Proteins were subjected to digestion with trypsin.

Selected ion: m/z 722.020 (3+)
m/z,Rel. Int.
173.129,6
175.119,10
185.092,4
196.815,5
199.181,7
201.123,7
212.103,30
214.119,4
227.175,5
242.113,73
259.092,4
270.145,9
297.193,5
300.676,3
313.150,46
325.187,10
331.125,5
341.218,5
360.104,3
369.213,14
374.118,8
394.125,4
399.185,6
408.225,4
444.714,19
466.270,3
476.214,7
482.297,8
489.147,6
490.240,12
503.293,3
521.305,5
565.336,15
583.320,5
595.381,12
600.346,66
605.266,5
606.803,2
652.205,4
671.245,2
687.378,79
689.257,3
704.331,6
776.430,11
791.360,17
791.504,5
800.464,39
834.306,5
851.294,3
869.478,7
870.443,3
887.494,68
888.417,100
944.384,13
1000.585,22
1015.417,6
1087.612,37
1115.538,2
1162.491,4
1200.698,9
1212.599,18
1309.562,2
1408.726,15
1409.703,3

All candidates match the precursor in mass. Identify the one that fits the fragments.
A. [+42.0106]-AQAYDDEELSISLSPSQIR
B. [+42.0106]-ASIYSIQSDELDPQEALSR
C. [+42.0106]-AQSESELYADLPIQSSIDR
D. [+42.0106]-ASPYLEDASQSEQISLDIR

Choice A ([+42.0106]-AQAYDDEELSISLSPSQIR). How many b and y ions match? 13 for A, 1 for B, 2 for C and 1 for D.

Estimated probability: 0.99
Fragment assignments: 687.378 [y6] | 242.113 [b2] | 887.494 [y8] | 600.346 [y5] | 313.150 [b3] | 800.464 [y7] | 1087.612 [y10] | 1000.585 [y9] | 175.119 [y1] | 1200.698 [y11] | 374.118 [int DEE] | 201.123 [int LS] | 476.214 [b4] | 869.478 [y8-H2O] | 173.129 [int LS-CO] | 489.147 [int DDEE] | 583.320 [y5-NH3] | 259.092 [int EE] | 394.125 [int YDD] | 185.092 [int SP] | 214.119 [a2] | 360.104 [int DDE] | 300.676 [y5 2+] | 503.293 [y4]
Probable second peptide in the scan: TNDIVLAEFFAPWC[+57.0215]GHC[+57.0215]K (3+, m/z 722.34): 331.125 [b3] | 944.384 [y7] | 1015.417 [y8] | 1162.491 [y9] | 1309.562 [y10]